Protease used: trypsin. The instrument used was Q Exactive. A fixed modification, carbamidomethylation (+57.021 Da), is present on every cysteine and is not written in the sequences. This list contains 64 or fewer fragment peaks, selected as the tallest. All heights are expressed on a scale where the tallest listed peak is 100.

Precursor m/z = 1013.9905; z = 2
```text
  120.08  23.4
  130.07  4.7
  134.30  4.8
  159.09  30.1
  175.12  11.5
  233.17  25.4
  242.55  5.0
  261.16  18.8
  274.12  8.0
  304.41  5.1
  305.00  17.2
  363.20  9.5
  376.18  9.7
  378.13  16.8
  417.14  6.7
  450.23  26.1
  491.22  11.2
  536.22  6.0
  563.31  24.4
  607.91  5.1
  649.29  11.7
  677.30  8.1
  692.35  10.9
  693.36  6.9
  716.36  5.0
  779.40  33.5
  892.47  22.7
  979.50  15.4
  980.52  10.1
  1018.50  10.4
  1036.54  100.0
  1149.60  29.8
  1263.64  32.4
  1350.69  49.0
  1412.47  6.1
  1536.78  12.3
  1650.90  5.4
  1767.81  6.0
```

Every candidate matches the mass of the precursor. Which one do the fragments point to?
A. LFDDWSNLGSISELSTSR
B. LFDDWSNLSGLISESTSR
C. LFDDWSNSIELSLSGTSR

The answer is LFDDWSNLGSISELSTSR, option A.

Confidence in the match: firm, 99%
Matched peaks:
mz,ion
120.08,imm(F)
159.09,imm(W)
175.12,y1
233.17,a2
261.16,b2
363.20,y3
376.18,b3
417.14,int DDW
450.23,y4
491.22,b4
563.31,y5
677.30,b5
692.35,y6
779.40,y7
892.47,y8
979.50,y9
1018.50,y10-H2O
1036.54,y10
1149.60,y11
1263.64,y12
1350.69,y13
1536.78,y14